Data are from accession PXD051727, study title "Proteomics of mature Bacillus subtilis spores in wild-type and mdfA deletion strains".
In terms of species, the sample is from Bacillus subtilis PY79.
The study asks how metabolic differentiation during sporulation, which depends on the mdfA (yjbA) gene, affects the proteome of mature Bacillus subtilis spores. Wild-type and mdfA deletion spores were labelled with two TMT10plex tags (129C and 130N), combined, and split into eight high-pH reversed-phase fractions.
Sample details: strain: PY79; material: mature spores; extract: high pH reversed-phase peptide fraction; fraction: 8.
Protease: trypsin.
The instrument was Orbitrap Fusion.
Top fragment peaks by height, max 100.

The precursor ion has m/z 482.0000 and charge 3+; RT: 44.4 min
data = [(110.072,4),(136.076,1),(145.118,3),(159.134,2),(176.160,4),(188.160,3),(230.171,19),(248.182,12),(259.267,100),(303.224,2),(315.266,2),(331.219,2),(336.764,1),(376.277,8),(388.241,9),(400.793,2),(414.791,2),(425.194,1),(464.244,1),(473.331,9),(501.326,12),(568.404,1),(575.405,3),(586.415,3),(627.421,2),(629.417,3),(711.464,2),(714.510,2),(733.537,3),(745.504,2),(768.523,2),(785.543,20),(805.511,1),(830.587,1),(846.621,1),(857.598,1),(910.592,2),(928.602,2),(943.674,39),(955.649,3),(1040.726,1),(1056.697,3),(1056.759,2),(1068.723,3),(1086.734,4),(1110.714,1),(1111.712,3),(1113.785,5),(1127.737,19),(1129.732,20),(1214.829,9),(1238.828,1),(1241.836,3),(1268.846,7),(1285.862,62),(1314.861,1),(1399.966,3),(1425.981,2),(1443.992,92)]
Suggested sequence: [TMT6plex]-TGIPLK[TMT6plex]K[TMT6plex] (confidence 99%)
Modifications: a TMT 6/10/11-plex tag on the N-terminus, a TMT 6/10/11-plex tag on K6 and a TMT 6/10/11-plex tag on K7
Formula: C59[13C]12H125N12[15N]3O15
Theoretical neutral mass: 1442.9793 Da
Bond coverage: 6 of 6
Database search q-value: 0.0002
Source protein: 2,3-dihydro-2,3-dihydroxybenzoate dehydrogenase (dhbA, P39071)
Organism: Bacillus subtilis
Measured neutral mass: 1442.978 Da
Residues whose order the peaks leave open: none
Labelled peaks: 376.277 = y1 | 733.537 = y2 | 846.621 = y3 | 943.674 = y4 | 1056.759 = y5 | 1113.785 = y6 | 331.219 = b1 | 388.241 = b2 | 501.326 = b3 | 711.464 = b5 | 1068.723 = b6 | 303.224 = a1 | 473.331 = a3 | 1040.726 = a6 | 1443.992 = precursor | 230.171 = cleaved tag